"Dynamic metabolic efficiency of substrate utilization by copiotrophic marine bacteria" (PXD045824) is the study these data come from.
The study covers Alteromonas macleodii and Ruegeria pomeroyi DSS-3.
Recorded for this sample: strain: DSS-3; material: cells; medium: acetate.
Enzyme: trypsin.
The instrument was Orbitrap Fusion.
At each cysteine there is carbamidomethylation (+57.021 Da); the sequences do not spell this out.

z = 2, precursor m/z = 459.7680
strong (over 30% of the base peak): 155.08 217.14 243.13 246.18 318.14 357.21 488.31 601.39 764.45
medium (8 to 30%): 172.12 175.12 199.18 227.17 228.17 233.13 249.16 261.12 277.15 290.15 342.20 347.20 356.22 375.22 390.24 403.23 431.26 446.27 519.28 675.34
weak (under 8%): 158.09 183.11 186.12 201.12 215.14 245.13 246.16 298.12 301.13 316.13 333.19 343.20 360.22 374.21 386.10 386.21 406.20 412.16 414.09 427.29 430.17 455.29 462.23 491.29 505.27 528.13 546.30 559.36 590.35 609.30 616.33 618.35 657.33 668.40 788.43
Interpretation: GPYILEVK
Match probability: 99%
Modified residues: none | Calculated mass: 917.5222 Da | Share of listed intensity explained: 74% | Bond coverage: 6 of 7 | Protein: Pyruvate dehydrogenase E1 component subunit alpha (pdhA, Q5LR89) | Protein positions: 239-246 | Neutral mass: 917.521 Da
Marked peaks: b2 = 155.08, int IL-CO = 199.18, int LE-CO = 215.14, int IL = 227.17, y2-H2O = 228.17, int PY-CO = 233.13, int LE = 243.13, y2 = 246.18, int YI-CO = 249.16, int PY = 261.12, int YI = 277.15, a3 = 290.15, b3 = 318.14, int LEV = 342.20, int ILE = 356.22, y3-H2O = 357.21, int PYI = 374.21, y3 = 375.22, int YIL = 390.24, y7^2 = 431.26, int ILEV = 455.29, y4 = 488.31, int YILE = 519.28, y5 = 601.39, int PYILE = 616.33, y6 = 764.45